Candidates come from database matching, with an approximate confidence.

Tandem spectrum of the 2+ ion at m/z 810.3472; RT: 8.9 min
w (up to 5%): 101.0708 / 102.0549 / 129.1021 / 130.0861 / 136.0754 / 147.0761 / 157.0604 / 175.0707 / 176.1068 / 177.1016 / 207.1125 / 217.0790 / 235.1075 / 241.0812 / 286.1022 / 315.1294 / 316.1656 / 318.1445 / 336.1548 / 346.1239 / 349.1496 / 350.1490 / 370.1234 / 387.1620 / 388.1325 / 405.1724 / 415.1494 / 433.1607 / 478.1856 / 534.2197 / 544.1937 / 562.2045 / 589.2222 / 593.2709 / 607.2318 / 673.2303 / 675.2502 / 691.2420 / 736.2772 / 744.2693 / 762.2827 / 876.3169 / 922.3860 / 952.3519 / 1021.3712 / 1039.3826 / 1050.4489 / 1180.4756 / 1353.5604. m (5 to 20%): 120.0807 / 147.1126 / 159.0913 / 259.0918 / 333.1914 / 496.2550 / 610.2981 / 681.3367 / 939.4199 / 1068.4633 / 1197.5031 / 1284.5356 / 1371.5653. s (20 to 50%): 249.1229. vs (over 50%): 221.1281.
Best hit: TFSSEEEEANYWK
Match probability: 99%
Modifications: none
Molecular formula: C72H98N16O27
Calculated monoisotopic mass: 1618.6787 Da
Precursor mass error: +0.7 ppm
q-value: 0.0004
Measured neutral mass: 1618.680 Da
Order taken from the database: T1-F2
Peak annotations: immonium E = 102.05, immonium F = 120.08, y1-H2O = 129.10, y1-NH3 = 130.09, immonium Y = 136.08, internal SS-CO = 147.08, y1 = 147.11, internal SS-H2O = 157.06, immonium W = 159.09, internal SS = 175.07, internal FS-CO = 207.11, a2 = 221.13, internal FS = 235.11, internal EE-H2O = 241.08, b2 = 249.12, internal EE = 259.09, internal EAN = 315.13, y2-NH3 = 316.17, b3-H2O = 318.14, y2 = 333.19, b3 = 336.15, internal SEE = 346.12, internal ANY = 349.15, internal YW = 350.15, internal EEE-H2O = 370.12, internal EEE = 388.13, b4-H2O = 405.17, y3 = 496.26, b5-H2O = 534.22, y4-NH3 = 593.27, y4 = 610.30, y5 = 681.34, y7-NH3 = 922.39, y7 = 939.42, y8-H2O = 1050.45, y8 = 1068.46, y9-NH3 = 1180.48, y9 = 1197.50, y10 = 1284.54, y11-H2O = 1353.56, y11 = 1371.57

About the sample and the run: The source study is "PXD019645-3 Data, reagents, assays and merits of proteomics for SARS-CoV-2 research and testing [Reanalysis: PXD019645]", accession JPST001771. The sample: material: cells. Proteins were subjected to digestion with trypsin. Tandem mass spectra were obtained on Orbitrap Fusion Lumos.